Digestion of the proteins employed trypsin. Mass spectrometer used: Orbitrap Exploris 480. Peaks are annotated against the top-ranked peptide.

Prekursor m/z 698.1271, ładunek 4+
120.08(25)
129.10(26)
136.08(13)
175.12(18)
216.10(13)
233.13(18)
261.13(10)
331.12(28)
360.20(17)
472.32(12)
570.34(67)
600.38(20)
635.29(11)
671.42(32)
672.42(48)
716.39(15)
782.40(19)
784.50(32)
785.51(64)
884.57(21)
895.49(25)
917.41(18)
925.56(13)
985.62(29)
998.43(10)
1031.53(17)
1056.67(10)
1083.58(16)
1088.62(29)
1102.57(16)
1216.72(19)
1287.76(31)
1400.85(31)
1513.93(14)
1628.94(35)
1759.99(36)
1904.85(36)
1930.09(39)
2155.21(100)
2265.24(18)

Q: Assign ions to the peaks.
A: [(175.12, "y1"), (570.34, "y6"), (925.56, "y9"), (1088.62, "y10"), (1216.72, "y11"), (1287.76, "y12"), (1400.85, "y13"), (1513.93, "y14"), (1628.94, "y15"), (1759.99, "y16"), (1930.09, "y18"), (2155.21, "y20"), (261.13, "b2"), (360.20, "b3"), (635.29, "b5"), (2265.24, "y21-H2O"), (233.13, "a2"), (136.08, "imm Y")]

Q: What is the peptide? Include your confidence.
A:
1) M(ox)LVM(ox)QPQGLMDIIAKYNIKPGAVAR, probability 98%
Apparently also in the isolation window: TNDVAGDGTTTATVLAQAIIR (3+), giving b2 216.10, b3 331.12, y4 472.32, y5 600.38, y6 671.42, y7 784.50